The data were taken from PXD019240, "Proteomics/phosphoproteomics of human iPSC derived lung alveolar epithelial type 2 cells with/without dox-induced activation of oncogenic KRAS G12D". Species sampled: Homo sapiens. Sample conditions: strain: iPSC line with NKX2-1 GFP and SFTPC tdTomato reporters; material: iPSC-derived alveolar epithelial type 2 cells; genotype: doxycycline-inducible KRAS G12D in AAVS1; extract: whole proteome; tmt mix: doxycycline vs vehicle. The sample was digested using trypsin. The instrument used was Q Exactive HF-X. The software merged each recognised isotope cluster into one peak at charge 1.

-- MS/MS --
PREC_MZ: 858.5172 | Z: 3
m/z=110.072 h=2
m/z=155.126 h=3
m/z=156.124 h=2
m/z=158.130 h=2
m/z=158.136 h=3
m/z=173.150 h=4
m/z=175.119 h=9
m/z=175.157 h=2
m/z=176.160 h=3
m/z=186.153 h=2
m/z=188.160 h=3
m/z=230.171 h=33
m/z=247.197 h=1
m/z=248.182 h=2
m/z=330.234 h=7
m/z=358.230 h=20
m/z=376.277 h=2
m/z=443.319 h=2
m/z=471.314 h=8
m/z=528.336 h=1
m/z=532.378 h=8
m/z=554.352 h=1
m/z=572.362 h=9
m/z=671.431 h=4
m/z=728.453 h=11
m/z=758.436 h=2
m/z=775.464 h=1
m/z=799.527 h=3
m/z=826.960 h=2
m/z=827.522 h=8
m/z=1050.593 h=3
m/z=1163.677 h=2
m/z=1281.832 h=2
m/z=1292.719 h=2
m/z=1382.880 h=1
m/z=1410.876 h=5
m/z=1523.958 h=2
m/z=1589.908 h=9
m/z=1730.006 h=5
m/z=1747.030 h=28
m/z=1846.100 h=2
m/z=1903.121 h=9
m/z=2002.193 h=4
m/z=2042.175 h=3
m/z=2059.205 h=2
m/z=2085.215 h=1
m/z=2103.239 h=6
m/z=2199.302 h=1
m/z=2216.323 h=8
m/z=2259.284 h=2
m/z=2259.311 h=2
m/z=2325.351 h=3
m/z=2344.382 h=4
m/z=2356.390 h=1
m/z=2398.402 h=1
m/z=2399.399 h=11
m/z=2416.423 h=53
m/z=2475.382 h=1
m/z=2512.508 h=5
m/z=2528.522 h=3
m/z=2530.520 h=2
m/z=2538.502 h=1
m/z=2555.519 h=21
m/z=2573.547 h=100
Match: [TMT6plex]-QLTVGVPK[TMT6plex]EIFQNEK[TMT6plex]R
Estimated confidence: firm, 99%
Could also be: none found
Modified residues: a TMT 6/10/11-plex tag on the N-terminus, a TMT 6/10/11-plex tag on K8 and a TMT 6/10/11-plex tag on K15 | Mass error: -0.5 ppm | Explained intensity: 67% | Cleavages seen: 12 of 15 | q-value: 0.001 | From protein: NAD(P) transhydrogenase, mitochondrial (NNT, Q13423) | Residues: 56-71 | Organism: Homo sapiens
Fragment matches: y1 (175.119); cleaved tag (230.171); a1 (330.234); b1 (358.230); a2 (443.319); b2 (471.314); y2 (532.378); b3-H2O (554.352); b3 (572.362); b4 (671.431); b5 (728.453); y4-NH3 (758.436); y4 (775.464); a6 (799.527); b6 (827.522); y6 (1050.593); y7 (1163.677); b8 (1281.832); y8 (1292.719); a9 (1382.880); b9 (1410.876); b10 (1523.958); y10-NH3 (1730.006); y10 (1747.030); y11 (1846.100); y12 (1903.121); y13 (2002.193); b14 (2042.175); y14-H2O (2085.215); y14 (2103.239); y15-NH3 (2199.302); y15 (2216.323); precursor (2573.547)